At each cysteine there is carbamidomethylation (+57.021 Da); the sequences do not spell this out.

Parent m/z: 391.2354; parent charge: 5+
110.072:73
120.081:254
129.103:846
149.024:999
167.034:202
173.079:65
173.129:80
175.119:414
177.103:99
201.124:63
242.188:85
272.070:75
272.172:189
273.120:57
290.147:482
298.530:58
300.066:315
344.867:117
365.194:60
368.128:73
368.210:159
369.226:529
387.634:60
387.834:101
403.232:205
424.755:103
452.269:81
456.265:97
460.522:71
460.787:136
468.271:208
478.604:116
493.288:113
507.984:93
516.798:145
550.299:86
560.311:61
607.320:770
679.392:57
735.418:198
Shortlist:
  LKNLHKVSPSLKGFLDR (confidence 0.99)
Intensity explained: 50%; Measured neutral mass: 1951.141 Da
Marked peaks: 175.119 -> y1 | 290.147 -> y2 | 403.232 -> y3 | 550.299 -> y4 | 607.320 -> y5 | 735.418 -> y6 | 368.210 -> y6^2 | 424.755 -> y7^2 | 468.271 -> y8^2 | 516.798 -> y9^2 | 344.867 -> y9^3 | 560.311 -> y10^2 | 242.188 -> b2 | 460.787 -> b8^2 | 273.120 -> y2-NH3 | 387.634 -> parent-H2O^5 | 387.834 -> parent-NH3^5 | 173.129 -> internal SL-CO | 201.124 -> internal SL | 365.194 -> internal NLH | 493.288 -> internal KNLH | 110.072 -> imm(H) | 120.081 -> imm(F)

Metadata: The sample derives from Homo sapiens. The peptides come from proteins digested with trypsin. Note that fragmentation was by HCD.